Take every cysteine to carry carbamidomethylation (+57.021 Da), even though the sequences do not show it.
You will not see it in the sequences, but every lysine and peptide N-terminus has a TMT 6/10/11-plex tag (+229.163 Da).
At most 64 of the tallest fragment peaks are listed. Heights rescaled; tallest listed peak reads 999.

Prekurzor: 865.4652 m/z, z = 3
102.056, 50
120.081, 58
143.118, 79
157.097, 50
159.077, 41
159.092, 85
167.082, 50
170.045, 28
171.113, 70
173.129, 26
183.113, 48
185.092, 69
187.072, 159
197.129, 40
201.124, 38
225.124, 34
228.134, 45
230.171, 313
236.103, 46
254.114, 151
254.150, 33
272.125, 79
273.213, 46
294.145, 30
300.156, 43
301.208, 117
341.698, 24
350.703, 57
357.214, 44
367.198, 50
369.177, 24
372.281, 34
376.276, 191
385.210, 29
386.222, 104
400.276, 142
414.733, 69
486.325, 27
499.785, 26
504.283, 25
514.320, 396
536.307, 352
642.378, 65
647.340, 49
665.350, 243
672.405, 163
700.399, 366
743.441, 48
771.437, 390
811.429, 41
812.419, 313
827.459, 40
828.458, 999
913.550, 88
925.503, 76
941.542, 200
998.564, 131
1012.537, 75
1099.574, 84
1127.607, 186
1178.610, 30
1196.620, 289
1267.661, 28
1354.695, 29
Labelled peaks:
y1 +K: 376.276
y2 +C: 536.307
y3 +E: 665.350
y4 +F: 812.419
y5 +L: 925.503
y6 +S: 1012.537
y7 +S: 1099.574
y8 +P: 1196.620
y9 +A: 1267.661
y10 +S: 1354.695
b1 +A: 301.208
b2 +V: 400.276
b3 +N: 514.320
b4 +W: 700.399
b5 +A: 771.437
b6 +G: 828.458
b7 +I: 941.542
b8 +G: 998.564
b9 +E: 1127.607
y3-H2O: 647.340
y8-H2O: 1178.610
b6-NH3: 811.429
a1: 273.213
a2: 372.281
a3: 486.325
a4: 672.405
a5: 743.441
a7: 913.550
internal GI-CO: 143.118
internal PS-CO: 157.097
internal SA: 159.077
internal PS-H2O: 167.082
internal GI: 171.113
internal LS-CO: 173.129
internal LS-H2O: 183.113
internal PS: 185.092
internal GE: 187.072
internal LS: 201.124
internal GIG: 228.134
internal PSS-H2O: 254.114
internal PSS: 272.125
internal IGE: 300.156
internal PSSL: 385.210
E immonium: 102.056
F immonium: 120.081
W immonium: 159.092
tag ion: 230.171
Candidates, best first:
* AVNWAGIGELSAPSSLFECK (prob. 99%)
Elemental formula: C111[13C]8H186N26[15N]2O34S
Error: +4.7 ppm
Explained intensity: 90%
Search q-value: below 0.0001
From protein: Myomesin-3 (Myom3, A2ABU4)
Location: 778-797
Species: Mus musculus
Order not shown by the fragments: none

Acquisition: The material is from Mus musculus. The sample: material: skeletal muscle. Proteins were proteolysed with trypsin. The data come from Q Exactive HF.